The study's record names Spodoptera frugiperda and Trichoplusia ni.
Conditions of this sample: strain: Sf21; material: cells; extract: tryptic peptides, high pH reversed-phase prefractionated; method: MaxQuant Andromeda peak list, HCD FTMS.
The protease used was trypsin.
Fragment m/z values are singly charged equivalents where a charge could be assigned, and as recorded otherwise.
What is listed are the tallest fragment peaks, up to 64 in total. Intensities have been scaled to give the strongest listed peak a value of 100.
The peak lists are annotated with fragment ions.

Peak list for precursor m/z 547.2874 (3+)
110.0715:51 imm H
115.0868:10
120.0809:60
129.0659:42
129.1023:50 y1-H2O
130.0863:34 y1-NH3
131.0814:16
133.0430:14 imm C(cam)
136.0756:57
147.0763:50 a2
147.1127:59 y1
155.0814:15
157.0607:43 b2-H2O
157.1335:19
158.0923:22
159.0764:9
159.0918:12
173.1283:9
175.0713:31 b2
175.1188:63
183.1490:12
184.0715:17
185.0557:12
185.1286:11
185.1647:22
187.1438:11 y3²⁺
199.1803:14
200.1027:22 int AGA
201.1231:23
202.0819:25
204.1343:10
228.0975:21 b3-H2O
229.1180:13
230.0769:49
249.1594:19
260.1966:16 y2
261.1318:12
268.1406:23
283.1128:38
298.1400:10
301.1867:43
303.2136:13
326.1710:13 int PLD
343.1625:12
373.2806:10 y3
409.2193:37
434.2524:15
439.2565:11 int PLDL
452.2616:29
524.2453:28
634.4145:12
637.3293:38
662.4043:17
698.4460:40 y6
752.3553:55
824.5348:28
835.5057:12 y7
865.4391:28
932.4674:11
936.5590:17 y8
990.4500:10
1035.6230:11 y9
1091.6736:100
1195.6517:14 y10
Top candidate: SSAGAAC[+57.0215]VTHPLDLLK, near certain
Chemical formula: C70H118N20O23S | Error: +0.3 ppm | Share of listed intensity explained: 32% | Bond coverage: 9 of 15 | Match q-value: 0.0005 | Specificity: one end was not made by the enzyme | Stretches of unproven order: A3-A6, P11-D13